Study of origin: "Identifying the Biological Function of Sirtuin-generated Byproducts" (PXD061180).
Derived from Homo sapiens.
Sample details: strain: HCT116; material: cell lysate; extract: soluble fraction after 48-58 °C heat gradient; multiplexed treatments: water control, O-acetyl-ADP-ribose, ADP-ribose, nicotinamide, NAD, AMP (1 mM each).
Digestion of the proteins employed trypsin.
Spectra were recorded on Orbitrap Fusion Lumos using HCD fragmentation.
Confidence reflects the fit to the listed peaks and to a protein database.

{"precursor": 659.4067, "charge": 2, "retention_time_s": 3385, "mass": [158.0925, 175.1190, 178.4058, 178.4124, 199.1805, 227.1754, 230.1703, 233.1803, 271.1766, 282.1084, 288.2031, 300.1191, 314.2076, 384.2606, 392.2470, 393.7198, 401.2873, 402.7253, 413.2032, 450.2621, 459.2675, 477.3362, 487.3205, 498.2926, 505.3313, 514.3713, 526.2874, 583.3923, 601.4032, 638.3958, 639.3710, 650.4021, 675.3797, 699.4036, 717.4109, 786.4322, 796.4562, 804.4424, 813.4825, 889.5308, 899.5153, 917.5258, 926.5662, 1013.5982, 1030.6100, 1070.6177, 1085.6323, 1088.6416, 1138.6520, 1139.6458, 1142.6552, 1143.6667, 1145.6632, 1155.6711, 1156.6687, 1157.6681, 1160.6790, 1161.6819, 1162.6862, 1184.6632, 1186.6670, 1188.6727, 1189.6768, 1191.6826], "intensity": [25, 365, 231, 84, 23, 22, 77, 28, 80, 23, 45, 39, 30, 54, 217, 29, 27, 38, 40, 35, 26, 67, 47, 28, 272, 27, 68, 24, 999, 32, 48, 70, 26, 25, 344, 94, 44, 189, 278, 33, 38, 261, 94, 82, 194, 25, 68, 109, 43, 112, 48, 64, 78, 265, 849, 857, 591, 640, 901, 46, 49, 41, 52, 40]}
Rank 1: (+304.21)-SIPDSLLIR
Reliability: secure, 99%
Modifications: a TMTpro tag on the N-terminus
Molecular formula: C53[13C]7H105N13[15N]2O17
Monoisotopic mass: 1316.7988 Da
Error: +0.0 ppm
From protein: Adenylate kinase 2, mitochondrial (AK2, P54819)
Position in protein: 129-137
Organism: Homo sapiens
Measured neutral mass: 1316.799 Da
Interpreted peaks:
| m/z | ion |
|---|---|
| 175.1190 | y1 |
| 288.2031 | y2 |
| 401.2873 | y3 |
| 514.3713 | y4 |
| 601.4032 | y5 |
| 813.4825 | y7 |
| 926.5662 | y8 |
| 392.2470 | b1 |
| 505.3313 | b2 |
| 717.4109 | b4 |
| 804.4424 | b5 |
| 917.5258 | b6 |
| 1030.6100 | b7 |
| 158.0925 | y1-NH3 |
| 271.1766 | y2-NH3 |
| 384.2606 | y3-NH3 |
| 583.3923 | y5-H2O |
| 796.4562 | y7-NH3 |
| 487.3205 | b2-H2O |
| 699.4036 | b4-H2O |
| 786.4322 | b5-H2O |
| 899.5153 | b6-H2O |
| 477.3362 | a2 |
| 889.5308 | a6 |
| 650.4021 | p-H2O++ |
| 282.1084 | int PDS-H2O |
| 300.1191 | int PDS |
| 314.2076 | int SLL |
| 413.2032 | int IPDS |
| 526.2874 | int PDSLL |
| 639.3710 | int PDSLLI |